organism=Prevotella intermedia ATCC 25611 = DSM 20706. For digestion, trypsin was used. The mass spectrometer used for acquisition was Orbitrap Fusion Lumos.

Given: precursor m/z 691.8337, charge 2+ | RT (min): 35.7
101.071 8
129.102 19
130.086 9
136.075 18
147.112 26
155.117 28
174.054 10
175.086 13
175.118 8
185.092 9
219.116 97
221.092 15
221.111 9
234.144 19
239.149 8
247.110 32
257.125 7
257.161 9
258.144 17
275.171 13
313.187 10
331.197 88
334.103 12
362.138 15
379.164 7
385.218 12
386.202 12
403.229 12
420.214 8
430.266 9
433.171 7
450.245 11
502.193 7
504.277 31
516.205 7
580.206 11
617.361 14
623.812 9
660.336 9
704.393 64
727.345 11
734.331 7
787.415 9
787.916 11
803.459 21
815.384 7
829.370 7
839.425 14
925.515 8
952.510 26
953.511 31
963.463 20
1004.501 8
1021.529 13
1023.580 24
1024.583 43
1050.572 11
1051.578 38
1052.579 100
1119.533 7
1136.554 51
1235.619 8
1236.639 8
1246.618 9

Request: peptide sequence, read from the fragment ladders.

For the precursor at m/z 691.8337 in charge state 2+, the neutral mass is 1381.653 Da.

The y ions, taken from the C-terminus, build up from water plus a proton (19.018):
y1 147.112: +128.094 = K
y2 275.171: +128.059 = Q
y3 403.229: +128.058 = Q
y4 504.277: +101.048 = T
y5 617.361: +113.084 = L/I
y6 704.393: +87.032 = S
y7 803.459: +99.066 = V
y ion 1021.529: +218.070 = a gap consistent with A + M(+15.99), or M + S
y ion 1136.554: +115.025 = D
y ion 1235.619: +99.065 = V
Gap from the last y ion to MH+: 147.04 = M(+15.99)

The b ions, taken from the N-terminus, build up from a proton (1.007):
b2 247.110: +246.103 = a gap consistent with M(+15.99) + V
b3 362.138: +115.028 = D
b ion 580.206: +218.068 = a gap consistent with A + M(+15.99), or M + S

Together the steps give M(ox)VD<218.068>VSLTQQK, with each open stretch written as its mass. L is written for L/I.

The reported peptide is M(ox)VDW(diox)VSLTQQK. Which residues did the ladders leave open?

- W(diox): calculated 218.069, observed 218.068
The peptide's calculated mass is 1381.655 Da.

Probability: 90%
Peak identities: 101.07 imm(Q), 129.10 y1-H2O, 130.09 y1-NH3, 147.11 y1, 219.12 a2, 247.11 b2, 257.16 y2-H2O, 258.14 y2-NH3, 275.17 y2, 362.14 b3, 385.22 y3-H2O, 386.20 y3-NH3, 403.23 y3, 433.17 int VDW(diox), 504.28 y4, 516.21 b4-CH4SO, 580.21 b4, 617.36 y5, 704.39 y6, 803.46 y7, 1004.50 y8-NH3, 1021.53 y8, 1119.53 y9-NH3, 1136.55 y9, 1235.62 y10